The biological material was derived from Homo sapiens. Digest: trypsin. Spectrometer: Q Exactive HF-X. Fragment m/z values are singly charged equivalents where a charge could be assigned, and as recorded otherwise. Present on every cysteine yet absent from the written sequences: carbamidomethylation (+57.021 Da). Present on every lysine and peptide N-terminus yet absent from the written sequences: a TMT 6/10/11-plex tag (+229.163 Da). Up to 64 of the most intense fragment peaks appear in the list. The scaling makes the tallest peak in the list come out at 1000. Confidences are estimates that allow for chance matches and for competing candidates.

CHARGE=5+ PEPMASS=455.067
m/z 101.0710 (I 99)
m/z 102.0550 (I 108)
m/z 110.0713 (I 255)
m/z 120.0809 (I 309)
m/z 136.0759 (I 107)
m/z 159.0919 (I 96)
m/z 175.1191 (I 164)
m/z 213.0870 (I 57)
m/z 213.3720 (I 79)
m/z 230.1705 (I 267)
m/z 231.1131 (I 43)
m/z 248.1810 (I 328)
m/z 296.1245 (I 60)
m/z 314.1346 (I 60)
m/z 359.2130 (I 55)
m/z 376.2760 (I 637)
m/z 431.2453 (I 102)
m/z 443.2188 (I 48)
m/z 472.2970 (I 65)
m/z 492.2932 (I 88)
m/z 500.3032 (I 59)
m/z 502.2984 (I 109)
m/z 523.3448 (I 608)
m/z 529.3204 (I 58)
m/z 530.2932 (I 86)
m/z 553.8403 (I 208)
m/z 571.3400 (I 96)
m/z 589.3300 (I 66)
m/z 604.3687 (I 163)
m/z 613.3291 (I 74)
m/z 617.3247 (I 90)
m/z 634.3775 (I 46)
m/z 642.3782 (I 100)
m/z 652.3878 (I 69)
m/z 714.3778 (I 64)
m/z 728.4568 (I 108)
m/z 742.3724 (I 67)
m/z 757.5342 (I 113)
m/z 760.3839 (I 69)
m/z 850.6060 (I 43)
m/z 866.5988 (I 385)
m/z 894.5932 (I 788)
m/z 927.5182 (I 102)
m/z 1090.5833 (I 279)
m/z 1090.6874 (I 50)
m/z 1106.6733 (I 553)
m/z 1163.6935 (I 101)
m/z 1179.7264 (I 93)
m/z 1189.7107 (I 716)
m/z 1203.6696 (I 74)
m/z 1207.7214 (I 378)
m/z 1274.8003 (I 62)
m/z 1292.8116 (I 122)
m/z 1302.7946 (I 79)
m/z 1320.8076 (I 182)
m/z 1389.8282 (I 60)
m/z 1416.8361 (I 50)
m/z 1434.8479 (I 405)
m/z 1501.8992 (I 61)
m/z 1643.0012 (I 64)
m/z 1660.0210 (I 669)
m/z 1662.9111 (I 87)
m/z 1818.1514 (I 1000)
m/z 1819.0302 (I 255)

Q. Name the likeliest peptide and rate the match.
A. KLGHPDTLNQGEFK
Conf.: near certain

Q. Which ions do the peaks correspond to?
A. 101.07 imm Q, 102.06 imm E, 110.07 imm H, 120.08 imm F, 213.09 internal-PD, 230.17 intact tag, 296.12 internal-PDT-H2O, 314.13 internal-PDT, 376.28 y1, 523.34 y2, 553.84 b6^2+, 604.37 b7^2+, 634.38 y3-H2O, 652.39 y3, 757.53 b3, 866.60 a4, 894.59 b4, 1106.67 b6, 1179.73 a7, 1189.71 b7-H2O, 1207.72 b7, 1292.81 a8, 1302.79 b8-H2O, 1320.81 b8, 1416.84 b9-H2O, 1434.85 b9

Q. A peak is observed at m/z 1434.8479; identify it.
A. mz=1434.8479; ion=b9; description=the first 9 residues (KLGHPDTLN), charge 1+

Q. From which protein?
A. Protein S100-A9 (S100A9, P06702), residues 25 to 38.

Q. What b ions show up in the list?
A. b3, b4, b6, b7, b8 and b9.